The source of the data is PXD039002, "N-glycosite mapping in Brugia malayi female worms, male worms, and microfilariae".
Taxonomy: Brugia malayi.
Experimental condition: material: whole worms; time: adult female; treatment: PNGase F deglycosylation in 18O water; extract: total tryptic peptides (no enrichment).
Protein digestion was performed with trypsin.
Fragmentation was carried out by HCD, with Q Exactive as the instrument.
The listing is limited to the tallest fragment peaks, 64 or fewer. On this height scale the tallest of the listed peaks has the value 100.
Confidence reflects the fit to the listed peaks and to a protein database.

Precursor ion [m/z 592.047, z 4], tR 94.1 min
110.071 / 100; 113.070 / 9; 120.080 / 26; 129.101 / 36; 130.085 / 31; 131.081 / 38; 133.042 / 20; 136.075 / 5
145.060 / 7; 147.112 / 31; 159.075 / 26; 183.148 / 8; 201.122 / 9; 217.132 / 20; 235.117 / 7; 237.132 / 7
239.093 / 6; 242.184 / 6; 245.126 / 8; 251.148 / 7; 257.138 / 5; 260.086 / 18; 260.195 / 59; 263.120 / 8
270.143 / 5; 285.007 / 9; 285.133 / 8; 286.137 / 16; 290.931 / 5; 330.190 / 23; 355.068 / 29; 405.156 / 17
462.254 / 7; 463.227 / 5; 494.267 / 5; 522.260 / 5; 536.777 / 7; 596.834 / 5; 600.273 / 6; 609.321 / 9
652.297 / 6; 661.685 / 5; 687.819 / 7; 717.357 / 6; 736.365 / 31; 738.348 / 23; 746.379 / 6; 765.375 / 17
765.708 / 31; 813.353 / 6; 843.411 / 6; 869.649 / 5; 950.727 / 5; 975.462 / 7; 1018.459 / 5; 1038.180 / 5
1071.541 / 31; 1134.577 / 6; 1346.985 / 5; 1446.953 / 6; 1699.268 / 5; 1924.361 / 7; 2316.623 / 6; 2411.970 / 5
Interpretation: ASGDLVHPLPFC[+57.0215]PDLHFSDLK
Chance of being right: 0.99
Modifications: carbamidomethylation on C12; Molecular formula: C108H161N27O31S; Calculated monoisotopic mass: 2364.1573 Da; Cleavages seen: 13 of 20; From protein: Aminopeptidase ZK353.6 in chromosome III, putative (bma-lap-1, A0A0J9XW25); Position in protein: 425-445; Measured neutral mass: 2364.159 Da; Order taken from the database: D4-H7, P8-L9, P13-L15, S18-D19
Fragment ions:
110.071 / 100 imm. H; 113.070 / 9 ?; 120.080 / 26 imm. F; 129.101 / 36 y1-H2O; 130.085 / 31 y1-NH3; 131.081 / 38 a2; 133.042 / 20 imm. C(cam); 136.075 / 5 ?
145.060 / 7 int SG; 147.112 / 31 y1; 159.075 / 26 b2; 183.148 / 8 ?; 201.122 / 9 ?; 217.132 / 20 int PF-CO; 235.117 / 7 int HP; 237.132 / 7 int VH
239.093 / 6 ?; 242.184 / 6 y2-H2O; 245.126 / 8 int PF; 251.148 / 7 int LH; 257.138 / 5 int HF-CO; 260.086 / 18 int SGD; 260.195 / 59 y2; 263.120 / 8 ?
270.143 / 5 ?; 285.007 / 9 ?; 285.133 / 8 int HF; 286.137 / 16 int GDL; 290.931 / 5 ?; 330.190 / 23 ?; 355.068 / 29 ?; 405.156 / 17 int PFC[+57.0215]
462.254 / 7 y4; 463.227 / 5 int PDLH; 494.267 / 5 b10++; 522.260 / 5 ?; 536.777 / 7 ?; 596.834 / 5 ?; 600.273 / 6 ?; 609.321 / 9 y5
652.297 / 6 ?; 661.685 / 5 ?; 687.819 / 7 ?; 717.357 / 6 y18+++; 736.365 / 31 y19+++; 738.348 / 23 y12++; 746.379 / 6 y6; 765.375 / 17 y20+++
765.708 / 31 y20+++ isotope; 813.353 / 6 ?; 843.411 / 6 y14++; 869.649 / 5 ?; 950.727 / 5 ?; 975.462 / 7 ?; 1018.459 / 5 ?; 1038.180 / 5 ?
1071.541 / 31 y9; 1134.577 / 6 b11; 1346.985 / 5 ?; 1446.953 / 6 ?; 1699.268 / 5 ?; 1924.361 / 7 ?; 2316.623 / 6 ?; 2411.970 / 5 ?